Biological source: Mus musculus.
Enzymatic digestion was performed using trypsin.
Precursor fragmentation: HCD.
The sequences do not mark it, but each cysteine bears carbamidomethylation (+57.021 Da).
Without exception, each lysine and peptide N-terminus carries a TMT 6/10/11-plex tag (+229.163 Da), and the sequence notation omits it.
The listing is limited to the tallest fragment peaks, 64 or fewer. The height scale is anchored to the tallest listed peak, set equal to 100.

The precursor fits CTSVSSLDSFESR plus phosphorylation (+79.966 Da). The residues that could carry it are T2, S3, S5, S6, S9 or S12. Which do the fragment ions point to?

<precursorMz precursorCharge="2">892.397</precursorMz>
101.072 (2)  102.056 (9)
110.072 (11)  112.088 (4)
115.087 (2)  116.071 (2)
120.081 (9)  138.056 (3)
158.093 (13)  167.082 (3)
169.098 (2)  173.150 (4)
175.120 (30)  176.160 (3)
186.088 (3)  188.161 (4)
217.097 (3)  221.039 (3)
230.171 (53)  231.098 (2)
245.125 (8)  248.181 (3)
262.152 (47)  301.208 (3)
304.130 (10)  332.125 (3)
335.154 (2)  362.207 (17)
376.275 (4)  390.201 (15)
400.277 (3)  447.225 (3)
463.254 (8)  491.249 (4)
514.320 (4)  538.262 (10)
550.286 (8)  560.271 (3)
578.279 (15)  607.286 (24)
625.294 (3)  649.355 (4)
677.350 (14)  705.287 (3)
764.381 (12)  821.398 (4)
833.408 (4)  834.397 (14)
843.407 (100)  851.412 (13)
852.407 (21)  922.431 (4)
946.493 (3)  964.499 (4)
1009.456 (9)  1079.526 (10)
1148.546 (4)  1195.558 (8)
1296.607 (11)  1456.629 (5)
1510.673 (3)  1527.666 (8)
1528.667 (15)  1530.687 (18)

Answer: S9 (CTSVSSLDS(ph)FESR). Checked against b6 at 851.412, b7 at 964.499 and b8 at 1079.526: S9 fits, no fit for S6. Fits S9, not S12: y2 at 262.152 and y4 at 538.262. S9 fits b5 at 764.381, b6 at 851.412 and b8 at 1079.526; the alternative, S5, fails to.

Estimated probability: 99%
Peak identities:
* 175.120 = y1
* 262.152 = y2
* 538.262 = y4
* 390.201 = b1
* 491.249 = b2
* 578.279 = b3
* 677.350 = b4
* 764.381 = b5
* 851.412 = b6
* 964.499 = b7
* 1079.526 = b8
* 158.093 = y1-NH3
* 245.125 = y2-NH3
* 607.286 = y5-H3PO4
* 922.431 = y8-H3PO4
* 1009.456 = y9-H3PO4
* 1195.558 = y11-H3PO4
* 1296.607 = y12-H3PO4
* 560.271 = b3-H2O
* 833.408 = b6-H2O
* 946.493 = b7-H2O
* 1148.546 = b9-H3PO4
* 362.207 = a1
* 463.254 = a2
* 550.286 = a3
* 649.355 = a4
* 843.407 = precursor-H3PO4++
* 102.056 = imm(E)
* 112.088 = imm(R-NH3)
* 120.081 = imm(F)
* 230.171 = intact tag